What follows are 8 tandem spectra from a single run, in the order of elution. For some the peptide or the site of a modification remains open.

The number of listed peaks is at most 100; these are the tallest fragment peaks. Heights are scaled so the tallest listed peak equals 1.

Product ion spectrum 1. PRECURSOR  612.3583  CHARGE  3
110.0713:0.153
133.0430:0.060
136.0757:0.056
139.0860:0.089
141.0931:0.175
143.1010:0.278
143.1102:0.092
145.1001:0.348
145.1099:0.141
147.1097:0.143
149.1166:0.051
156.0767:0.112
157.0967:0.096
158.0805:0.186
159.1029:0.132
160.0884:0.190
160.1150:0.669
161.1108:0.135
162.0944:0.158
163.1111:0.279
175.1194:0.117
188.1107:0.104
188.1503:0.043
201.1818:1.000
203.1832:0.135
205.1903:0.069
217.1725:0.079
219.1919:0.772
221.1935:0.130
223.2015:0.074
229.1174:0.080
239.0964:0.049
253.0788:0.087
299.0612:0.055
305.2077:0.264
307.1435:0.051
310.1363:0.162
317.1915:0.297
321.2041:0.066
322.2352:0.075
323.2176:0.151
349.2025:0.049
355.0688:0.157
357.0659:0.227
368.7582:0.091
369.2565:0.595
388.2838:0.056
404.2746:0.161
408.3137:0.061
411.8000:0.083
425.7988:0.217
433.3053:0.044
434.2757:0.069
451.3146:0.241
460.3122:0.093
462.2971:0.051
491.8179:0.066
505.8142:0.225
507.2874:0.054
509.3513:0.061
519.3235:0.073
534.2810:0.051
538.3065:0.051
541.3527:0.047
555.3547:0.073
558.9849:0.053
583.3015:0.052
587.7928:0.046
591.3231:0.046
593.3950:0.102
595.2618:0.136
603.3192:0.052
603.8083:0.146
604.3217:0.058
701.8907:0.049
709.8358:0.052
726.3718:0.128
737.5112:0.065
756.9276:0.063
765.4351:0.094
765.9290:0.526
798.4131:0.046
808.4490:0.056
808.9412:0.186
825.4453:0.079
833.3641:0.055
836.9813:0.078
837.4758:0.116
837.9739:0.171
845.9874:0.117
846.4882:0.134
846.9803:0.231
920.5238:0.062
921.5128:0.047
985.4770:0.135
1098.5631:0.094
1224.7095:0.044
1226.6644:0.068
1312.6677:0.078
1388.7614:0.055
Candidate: [iTRAQ8plex]-K[iTRAQ8plex]IC[Carbamidomethyl]VDC[Carbamidomethyl]K[iTRAQ8plex]
ID confidence: 0.80
Other contenders: something else, 0.20
Assignments: 451.3146 is y1 +K[iTRAQ8plex], 726.3718 is y3 +DC[Carbamidomethyl], 825.4453 is y4 +V, 985.4770 is y5 +C[Carbamidomethyl], 1098.5631 is y6 +I, 737.5112 is b1 +[iTRAQ8plex]-K[iTRAQ8plex], 369.2565 is b1 2+, 425.7988 is b2 2+ +I, 505.8142 is b3 2+ +C[Carbamidomethyl], 555.3547 is b4 2+ +V, 1224.7095 is b5 +D, 433.3053 is y1-H2O, 133.0430 is imm. C(cam)

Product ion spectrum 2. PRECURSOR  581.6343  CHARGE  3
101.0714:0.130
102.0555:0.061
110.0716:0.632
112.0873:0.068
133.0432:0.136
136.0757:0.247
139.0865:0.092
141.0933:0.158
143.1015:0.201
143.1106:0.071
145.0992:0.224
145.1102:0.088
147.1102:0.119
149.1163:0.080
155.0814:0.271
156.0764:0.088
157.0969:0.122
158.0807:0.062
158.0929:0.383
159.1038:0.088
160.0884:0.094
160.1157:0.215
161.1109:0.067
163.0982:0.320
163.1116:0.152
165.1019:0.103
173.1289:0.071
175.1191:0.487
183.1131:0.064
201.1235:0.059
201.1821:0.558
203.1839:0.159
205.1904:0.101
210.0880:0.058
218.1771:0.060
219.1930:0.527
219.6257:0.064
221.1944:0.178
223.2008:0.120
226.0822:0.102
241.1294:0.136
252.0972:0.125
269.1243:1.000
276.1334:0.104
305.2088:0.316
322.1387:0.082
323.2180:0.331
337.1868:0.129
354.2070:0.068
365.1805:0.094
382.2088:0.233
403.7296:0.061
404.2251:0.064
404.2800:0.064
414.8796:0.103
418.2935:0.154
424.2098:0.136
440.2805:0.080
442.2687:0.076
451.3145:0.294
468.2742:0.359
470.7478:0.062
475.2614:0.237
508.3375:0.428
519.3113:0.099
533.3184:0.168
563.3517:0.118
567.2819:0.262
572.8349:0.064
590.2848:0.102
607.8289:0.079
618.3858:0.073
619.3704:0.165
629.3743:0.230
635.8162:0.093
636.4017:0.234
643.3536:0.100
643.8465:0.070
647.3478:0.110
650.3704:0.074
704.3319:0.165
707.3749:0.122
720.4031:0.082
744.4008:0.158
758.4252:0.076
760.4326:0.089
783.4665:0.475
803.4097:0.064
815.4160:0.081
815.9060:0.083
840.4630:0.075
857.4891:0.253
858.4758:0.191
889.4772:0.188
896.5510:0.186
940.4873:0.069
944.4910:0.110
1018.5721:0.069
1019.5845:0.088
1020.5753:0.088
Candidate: [iTRAQ8plex]-YIC[Carbamidomethyl]QAVNN[Deamidated]AGTAR
ID confidence: 0.95
Mods: an iTRAQ 8-plex tag on the N-terminus, carbamidomethylation on C3 and deamidation on N8
Molecular formula: C66[13C]7H119N22[15N]O24S
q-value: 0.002
Assignments: 175.1191 is y1 +R, 404.2251 is y4 +GTA, 475.2614 is y5 +A, 590.2848 is y6 +N[Deamidated], 704.3319 is y7 +N, 468.2742 is b1 +[iTRAQ8plex]-Y, 940.4873 is b5, 158.0929 is y1-NH3, 165.1019 is y3-H2O 2+, 563.3517 is b2-H2O, 440.2805 is a1, 101.0714 is imm. Q, 112.0873 is imm. R-NH3, 133.0432 is imm. C(cam), 136.0757 is imm. Y

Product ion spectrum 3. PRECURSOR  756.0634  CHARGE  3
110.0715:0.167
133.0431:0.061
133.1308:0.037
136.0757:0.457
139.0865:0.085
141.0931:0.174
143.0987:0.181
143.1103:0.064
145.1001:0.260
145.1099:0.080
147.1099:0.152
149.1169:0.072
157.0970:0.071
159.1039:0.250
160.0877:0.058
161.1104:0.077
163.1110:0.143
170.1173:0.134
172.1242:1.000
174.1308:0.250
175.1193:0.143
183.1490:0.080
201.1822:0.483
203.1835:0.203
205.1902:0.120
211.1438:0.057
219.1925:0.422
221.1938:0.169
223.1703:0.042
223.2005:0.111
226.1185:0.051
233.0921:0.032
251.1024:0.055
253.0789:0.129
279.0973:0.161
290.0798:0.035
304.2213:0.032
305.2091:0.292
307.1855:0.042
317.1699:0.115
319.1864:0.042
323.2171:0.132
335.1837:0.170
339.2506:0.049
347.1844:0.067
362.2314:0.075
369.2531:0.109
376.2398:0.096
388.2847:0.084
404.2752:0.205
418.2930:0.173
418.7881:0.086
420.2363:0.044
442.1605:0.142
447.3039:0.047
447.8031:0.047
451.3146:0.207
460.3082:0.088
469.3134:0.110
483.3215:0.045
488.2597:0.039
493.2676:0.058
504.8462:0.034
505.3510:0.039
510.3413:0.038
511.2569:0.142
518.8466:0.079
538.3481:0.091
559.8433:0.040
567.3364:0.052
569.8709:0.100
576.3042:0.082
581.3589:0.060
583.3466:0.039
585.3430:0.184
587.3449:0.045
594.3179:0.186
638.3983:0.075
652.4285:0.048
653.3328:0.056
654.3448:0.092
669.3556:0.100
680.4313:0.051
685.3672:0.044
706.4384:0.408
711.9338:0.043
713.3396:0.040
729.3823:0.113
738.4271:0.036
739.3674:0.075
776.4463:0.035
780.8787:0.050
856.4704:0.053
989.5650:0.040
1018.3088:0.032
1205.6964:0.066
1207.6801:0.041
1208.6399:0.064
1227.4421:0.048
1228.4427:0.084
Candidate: YDYLC[Carbamidomethyl]EFHK[iTRAQ8plex]PASK[iTRAQ8plex]
ID confidence: 0.99
Mods: carbamidomethylation on C5, an iTRAQ 8-plex tag on K9 and an iTRAQ 8-plex tag on K13
Molecular formula: C90[13C]14H156N24[15N]2O28S
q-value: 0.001
Assignments: 451.3146 is y1 +K[iTRAQ8plex], 538.3481 is y2 +S, 706.4384 is y4 +PA, 569.8709 is y5 2+ +K[iTRAQ8plex], 638.3983 is y6 2+ +H, 711.9338 is y7 2+ +F, 776.4463 is y8 2+ +E, 856.4704 is y9 2+ +C[Carbamidomethyl], 279.0973 is b2 +YD, 442.1605 is b3 +Y, 780.8787 is b9 2+, 251.1024 is a2, 110.0715 is imm. H, 133.0431 is imm. C(cam), 136.0757 is imm. Y, 305.2091 is tag ion

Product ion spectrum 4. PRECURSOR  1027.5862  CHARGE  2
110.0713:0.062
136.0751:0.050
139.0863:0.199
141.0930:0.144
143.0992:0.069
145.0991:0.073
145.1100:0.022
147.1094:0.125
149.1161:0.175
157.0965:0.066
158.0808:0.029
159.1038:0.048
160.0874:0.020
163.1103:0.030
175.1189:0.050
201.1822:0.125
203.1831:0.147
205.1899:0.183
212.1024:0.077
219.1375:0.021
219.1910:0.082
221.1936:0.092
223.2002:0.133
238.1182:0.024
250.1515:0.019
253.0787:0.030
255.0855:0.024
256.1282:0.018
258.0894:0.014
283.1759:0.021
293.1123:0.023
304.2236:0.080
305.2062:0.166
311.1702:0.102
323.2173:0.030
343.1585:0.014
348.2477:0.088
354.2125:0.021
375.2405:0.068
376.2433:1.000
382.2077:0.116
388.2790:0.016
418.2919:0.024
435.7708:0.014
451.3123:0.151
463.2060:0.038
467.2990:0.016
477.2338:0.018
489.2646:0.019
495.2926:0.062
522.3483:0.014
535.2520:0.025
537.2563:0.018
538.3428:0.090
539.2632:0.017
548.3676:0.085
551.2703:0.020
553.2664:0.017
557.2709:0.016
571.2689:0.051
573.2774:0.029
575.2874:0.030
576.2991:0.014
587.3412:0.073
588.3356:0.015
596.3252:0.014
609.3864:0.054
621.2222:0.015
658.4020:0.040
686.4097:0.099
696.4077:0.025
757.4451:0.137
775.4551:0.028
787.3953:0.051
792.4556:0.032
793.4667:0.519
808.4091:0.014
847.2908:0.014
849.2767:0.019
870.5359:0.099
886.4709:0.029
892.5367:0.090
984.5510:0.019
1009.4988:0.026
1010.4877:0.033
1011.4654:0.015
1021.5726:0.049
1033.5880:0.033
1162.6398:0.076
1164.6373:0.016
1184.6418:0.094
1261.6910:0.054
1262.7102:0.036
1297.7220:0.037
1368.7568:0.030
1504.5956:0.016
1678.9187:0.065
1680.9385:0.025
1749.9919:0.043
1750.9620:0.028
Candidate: [iTRAQ8plex]-APNVAIYEVPSASK[iTRAQ8plex]
ID confidence: 0.99
Mods: an iTRAQ 8-plex tag on the N-terminus and an iTRAQ 8-plex tag on K14
Molecular formula: C79[13C]14H152N22[15N]2O27
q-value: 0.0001
Assignments: 451.3123 is y1 +K[iTRAQ8plex], 538.3428 is y2 +S, 609.3864 is y3 +A, 696.4077 is y4 +S, 793.4667 is y5 +P, 892.5367 is y6 +V, 1021.5726 is y7 +E, 1184.6418 is y8 +Y, 1297.7220 is y9 +I, 1368.7568 is y10 +A, 1678.9187 is y13 +PNV, 376.2433 is b1 +[iTRAQ8plex]-A, 587.3412 is b3 +PN, 686.4097 is b4 +V, 757.4451 is b5 +A, 870.5359 is b6 +I, 1033.5880 is b7 +Y, 1162.6398 is b8 +E, 1261.6910 is b9 +V, 775.4551 is y5-H2O, 348.2477 is a1, 212.1024 is int(PN), 238.1182 is int(PSA-H2O), 256.1282 is int(PSA), 293.1123 is int(YE), 311.1702 is int(PNV), 343.1585 is int(PSAS), 382.2077 is int(PNVA), 477.2338 is int(AIYE), 495.2926 is int(PNVAI), 136.0751 is imm. Y

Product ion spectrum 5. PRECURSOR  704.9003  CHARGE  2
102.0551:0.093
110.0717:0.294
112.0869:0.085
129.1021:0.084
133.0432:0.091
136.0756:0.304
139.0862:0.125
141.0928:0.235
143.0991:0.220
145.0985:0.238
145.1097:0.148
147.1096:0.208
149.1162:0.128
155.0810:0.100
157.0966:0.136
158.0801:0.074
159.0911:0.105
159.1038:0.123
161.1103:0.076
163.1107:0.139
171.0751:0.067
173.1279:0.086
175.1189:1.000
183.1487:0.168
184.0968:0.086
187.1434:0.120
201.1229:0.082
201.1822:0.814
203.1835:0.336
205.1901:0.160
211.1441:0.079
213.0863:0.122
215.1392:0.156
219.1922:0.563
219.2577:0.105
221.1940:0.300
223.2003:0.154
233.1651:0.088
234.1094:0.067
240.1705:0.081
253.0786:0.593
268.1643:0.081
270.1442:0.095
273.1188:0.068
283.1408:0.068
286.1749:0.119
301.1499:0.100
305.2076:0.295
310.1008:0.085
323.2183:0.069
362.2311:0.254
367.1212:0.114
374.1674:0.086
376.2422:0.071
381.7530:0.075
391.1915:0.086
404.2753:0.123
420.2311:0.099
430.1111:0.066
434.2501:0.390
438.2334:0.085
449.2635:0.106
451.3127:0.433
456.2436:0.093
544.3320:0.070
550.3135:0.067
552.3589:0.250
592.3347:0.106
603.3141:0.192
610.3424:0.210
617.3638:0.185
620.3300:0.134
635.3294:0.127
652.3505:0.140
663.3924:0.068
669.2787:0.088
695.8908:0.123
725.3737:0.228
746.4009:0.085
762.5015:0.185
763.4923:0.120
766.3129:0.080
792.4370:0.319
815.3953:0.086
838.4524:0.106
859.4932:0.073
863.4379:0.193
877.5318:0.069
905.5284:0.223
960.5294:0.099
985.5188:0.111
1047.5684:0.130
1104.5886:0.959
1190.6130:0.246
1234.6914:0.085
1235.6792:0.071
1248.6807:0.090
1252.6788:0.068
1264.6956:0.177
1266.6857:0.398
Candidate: [iTRAQ8plex]-GSTLEIITDR
ID confidence: 0.99
Mods: an iTRAQ 8-plex tag on the N-terminus
Molecular formula: C53[13C]7H105N16[15N]O21
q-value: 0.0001
Assignments: 175.1189 is y1 +R, 391.1915 is y3 +TD, 617.3638 is y5 +II, 746.4009 is y6 +E, 859.4932 is y7 +L, 960.5294 is y8 +T, 1047.5684 is y9 +S, 362.2311 is b1 +[iTRAQ8plex]-G, 449.2635 is b2 +S, 550.3135 is b3 +T, 663.3924 is b4 +L, 792.4370 is b5 +E, 905.5284 is b6 +I, 1234.6914 is b9 +ITD, 273.1188 is y2-NH3, 374.1674 is y3-NH3, 877.5318 is a6, 695.8908 is prec-H2O 2+, 102.0551 is imm. E, 112.0869 is imm. R-NH3

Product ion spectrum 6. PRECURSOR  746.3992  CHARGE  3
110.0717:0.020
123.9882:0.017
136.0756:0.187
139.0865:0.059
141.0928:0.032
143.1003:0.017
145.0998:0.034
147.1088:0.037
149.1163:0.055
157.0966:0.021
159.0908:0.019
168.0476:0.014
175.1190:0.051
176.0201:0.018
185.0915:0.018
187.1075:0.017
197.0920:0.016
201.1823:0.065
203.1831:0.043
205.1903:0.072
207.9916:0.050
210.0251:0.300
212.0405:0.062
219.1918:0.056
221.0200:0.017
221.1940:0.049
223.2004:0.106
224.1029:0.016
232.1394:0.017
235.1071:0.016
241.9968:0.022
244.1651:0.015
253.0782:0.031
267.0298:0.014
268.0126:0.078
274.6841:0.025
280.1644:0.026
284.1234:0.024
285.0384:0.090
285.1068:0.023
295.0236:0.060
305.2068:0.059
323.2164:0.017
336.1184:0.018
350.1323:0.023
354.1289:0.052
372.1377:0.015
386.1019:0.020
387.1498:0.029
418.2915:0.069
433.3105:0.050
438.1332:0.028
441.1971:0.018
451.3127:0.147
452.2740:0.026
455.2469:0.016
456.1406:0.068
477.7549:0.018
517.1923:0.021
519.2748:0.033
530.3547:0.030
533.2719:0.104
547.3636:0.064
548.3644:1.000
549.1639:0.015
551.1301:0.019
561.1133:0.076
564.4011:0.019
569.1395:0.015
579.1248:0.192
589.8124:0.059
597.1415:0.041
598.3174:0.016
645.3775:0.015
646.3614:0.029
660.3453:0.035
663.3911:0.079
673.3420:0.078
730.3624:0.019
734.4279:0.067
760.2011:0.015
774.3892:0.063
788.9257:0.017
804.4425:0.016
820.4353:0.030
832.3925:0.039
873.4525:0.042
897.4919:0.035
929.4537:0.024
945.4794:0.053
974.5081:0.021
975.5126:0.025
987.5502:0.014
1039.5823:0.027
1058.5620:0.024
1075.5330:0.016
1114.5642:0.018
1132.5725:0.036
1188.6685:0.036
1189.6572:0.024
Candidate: [iTRAQ8plex]-RTQSC[Carbamidomethyl]QLILGDAVWER selected as M+1
ID confidence: 0.65
Other contenders: something else, 0.35
Assignments: 175.1190 is y1 +R, 660.3453 is y5, 832.3925 is y7 +GD, 945.4794 is y8 +L, 1058.5620 is y9 +I, 730.3624 is y12 2+ +C[Carbamidomethyl]QL, 533.2719 is b6 2+, 589.8124 is b7 2+ +L, 646.3614 is b8 2+ +I, 788.9257 is b11 2+ +LGD, 159.0908 is imm. W

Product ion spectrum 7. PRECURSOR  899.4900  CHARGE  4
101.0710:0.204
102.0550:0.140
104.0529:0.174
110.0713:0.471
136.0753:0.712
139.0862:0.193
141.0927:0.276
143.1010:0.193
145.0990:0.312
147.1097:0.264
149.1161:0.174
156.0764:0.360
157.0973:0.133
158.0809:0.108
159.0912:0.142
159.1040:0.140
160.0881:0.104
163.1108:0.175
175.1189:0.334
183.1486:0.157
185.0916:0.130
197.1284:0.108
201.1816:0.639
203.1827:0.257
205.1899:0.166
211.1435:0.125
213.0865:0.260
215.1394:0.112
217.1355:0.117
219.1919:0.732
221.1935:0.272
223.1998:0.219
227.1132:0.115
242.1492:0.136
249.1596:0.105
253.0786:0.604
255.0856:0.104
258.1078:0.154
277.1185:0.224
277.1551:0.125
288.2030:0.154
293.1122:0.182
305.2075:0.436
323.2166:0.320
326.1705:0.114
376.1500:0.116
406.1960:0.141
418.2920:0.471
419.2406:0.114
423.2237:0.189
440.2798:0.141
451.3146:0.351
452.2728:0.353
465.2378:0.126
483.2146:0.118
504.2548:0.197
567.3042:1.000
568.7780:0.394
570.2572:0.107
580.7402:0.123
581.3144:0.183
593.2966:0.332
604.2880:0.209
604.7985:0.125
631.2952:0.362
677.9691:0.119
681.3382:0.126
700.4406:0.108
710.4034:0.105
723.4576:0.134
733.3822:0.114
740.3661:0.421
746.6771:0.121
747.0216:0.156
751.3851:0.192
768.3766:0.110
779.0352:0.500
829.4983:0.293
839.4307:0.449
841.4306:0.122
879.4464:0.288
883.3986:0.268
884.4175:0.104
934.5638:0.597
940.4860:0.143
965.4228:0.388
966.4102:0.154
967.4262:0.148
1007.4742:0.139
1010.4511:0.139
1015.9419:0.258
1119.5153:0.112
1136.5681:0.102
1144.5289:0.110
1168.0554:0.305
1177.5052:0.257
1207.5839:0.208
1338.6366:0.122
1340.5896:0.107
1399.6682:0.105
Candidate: [iTRAQ8plex]-FDPSQQEAMFELPLPDK[iTRAQ8plex]K[iTRAQ8plex]PGTVAH
ID confidence: 0.99
Mods: an iTRAQ 8-plex tag on the N-terminus, an iTRAQ 8-plex tag on K17 and an iTRAQ 8-plex tag on K18
Molecular formula: C142[13C]21H256N39[15N]3O46S
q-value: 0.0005
Assignments: 156.0764 is y1 +H, 227.1132 is y2 +A, 581.3144 is y6, 723.4576 is y8 2+ +K[iTRAQ8plex]K[iTRAQ8plex], 829.4983 is y10 2+ +PD, 934.5638 is y12 2+ +PL, 452.2728 is b1 +[iTRAQ8plex]-F, 567.3042 is b2 +D, 751.3851 is b4 +PS, 879.4464 is b5 +Q, 1136.5681 is b7 +QE, 1207.5839 is b8 +A, 1338.6366 is b9 +M, 733.3822 is b4-H2O, 1119.5153 is b7-NH3, 326.1705 is int(LPD), 423.2237 is int(PLPD), 101.0710 is imm. Q, 102.0550 is imm. E, 104.0529 is imm. M, 110.0713 is imm. H

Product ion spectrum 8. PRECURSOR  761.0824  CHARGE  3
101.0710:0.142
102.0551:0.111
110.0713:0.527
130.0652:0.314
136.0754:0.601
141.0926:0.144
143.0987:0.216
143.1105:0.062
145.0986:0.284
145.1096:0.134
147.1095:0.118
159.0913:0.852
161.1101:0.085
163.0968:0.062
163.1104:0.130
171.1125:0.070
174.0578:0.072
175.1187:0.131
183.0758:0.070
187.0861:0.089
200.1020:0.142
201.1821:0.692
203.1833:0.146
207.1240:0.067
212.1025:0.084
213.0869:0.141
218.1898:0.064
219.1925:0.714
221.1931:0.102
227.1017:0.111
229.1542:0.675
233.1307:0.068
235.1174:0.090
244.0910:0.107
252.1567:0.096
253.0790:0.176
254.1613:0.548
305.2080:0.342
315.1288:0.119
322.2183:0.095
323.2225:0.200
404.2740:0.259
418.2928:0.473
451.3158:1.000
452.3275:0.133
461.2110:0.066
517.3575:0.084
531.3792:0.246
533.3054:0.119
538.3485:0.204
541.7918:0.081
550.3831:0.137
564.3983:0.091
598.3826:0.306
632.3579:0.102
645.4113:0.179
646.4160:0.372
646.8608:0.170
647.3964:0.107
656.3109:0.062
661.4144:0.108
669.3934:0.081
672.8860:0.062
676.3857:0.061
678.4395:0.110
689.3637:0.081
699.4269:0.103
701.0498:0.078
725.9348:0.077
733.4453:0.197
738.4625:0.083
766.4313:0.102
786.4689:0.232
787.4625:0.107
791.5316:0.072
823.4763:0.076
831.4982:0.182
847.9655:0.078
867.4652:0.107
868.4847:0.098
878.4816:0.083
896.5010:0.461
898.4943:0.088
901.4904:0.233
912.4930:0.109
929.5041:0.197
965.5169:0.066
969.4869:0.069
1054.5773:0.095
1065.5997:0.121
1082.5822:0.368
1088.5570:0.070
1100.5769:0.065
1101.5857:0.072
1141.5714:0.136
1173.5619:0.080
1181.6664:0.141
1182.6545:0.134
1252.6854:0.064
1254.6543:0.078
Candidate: [iTRAQ8plex]-LLN[Deamidated]SYWVAQDSTFK[iTRAQ8plex]
ID confidence: 0.99
Mods: an iTRAQ 8-plex tag on the N-terminus, deamidation on N3 and an iTRAQ 8-plex tag on K14
Molecular formula: C92[13C]14H161N23[15N]2O30
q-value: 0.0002
Assignments: 451.3158 is y1 +K[iTRAQ8plex], 598.3826 is y2 +F, 699.4269 is y3 +T, 786.4689 is y4 +S, 901.4904 is y5 +D, 1100.5769 is y7 +AQ, 418.2928 is b1 +[iTRAQ8plex]-L, 531.3792 is b2 +L, 646.4160 is b3 +N[Deamidated], 733.4453 is b4 +S, 896.5010 is b5 +Y, 1082.5822 is b6 +W, 1181.6664 is b7 +V, 1252.6854 is b8 +A, 541.7918 is y7-H2O 2+, 878.4816 is b5-H2O, 315.1288 is int(AQD), 101.0710 is imm. Q, 136.0754 is imm. Y, 159.0913 is imm. W, 1101.5857 is y7 M+1

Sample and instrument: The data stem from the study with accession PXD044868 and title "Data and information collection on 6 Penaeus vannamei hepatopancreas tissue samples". Species of origin: Penaeus vannamei. Sample details: material: hepatopancreas; treatment: white spot syndrome virus infection; time: 12 h post infection. The proteins had been digested by trypsin. The instrument used was Q Exactive HF.